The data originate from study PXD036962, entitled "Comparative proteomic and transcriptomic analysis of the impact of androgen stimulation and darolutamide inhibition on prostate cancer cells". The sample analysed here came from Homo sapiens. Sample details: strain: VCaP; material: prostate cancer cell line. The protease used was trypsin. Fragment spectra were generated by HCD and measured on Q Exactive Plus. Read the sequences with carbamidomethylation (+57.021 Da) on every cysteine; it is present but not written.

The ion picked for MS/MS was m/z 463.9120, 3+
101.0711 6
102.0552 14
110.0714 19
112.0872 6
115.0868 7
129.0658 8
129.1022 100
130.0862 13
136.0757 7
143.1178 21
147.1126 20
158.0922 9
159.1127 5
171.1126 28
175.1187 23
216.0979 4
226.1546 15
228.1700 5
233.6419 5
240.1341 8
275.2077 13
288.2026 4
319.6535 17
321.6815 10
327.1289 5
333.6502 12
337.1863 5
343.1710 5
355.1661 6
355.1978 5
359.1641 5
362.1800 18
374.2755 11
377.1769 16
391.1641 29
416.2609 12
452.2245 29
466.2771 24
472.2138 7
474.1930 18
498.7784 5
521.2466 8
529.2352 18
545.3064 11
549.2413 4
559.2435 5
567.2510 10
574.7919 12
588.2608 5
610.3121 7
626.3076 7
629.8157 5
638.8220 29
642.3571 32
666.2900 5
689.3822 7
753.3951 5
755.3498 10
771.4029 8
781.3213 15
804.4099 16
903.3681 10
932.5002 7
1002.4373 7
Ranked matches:
* LGASEKDAEDVKK, probability 99%
Elemental formula: C58H100N16O23
Mass error: -0.4 ppm
Protein's organism: Homo sapiens
Neutral mass: 1388.714 Da
Residues whose order the peaks leave open: S4-E5, A8-D10
Identified fragments:
102.0552 → Imm-E
129.1022 → y1-H2O
130.0862 → y1-NH3
143.1178 → a2
147.1126 → y1
171.1126 → b2
216.0979 → int(GAS)
275.2077 → y2
374.2755 → y3
574.7919 → y10 2+
610.3121 → y11 2+
629.8157 → y12-H2O 2+
638.8220 → y12 2+
689.3822 → y6
755.3498 → b8-NH3
804.4099 → y7
932.5002 → y8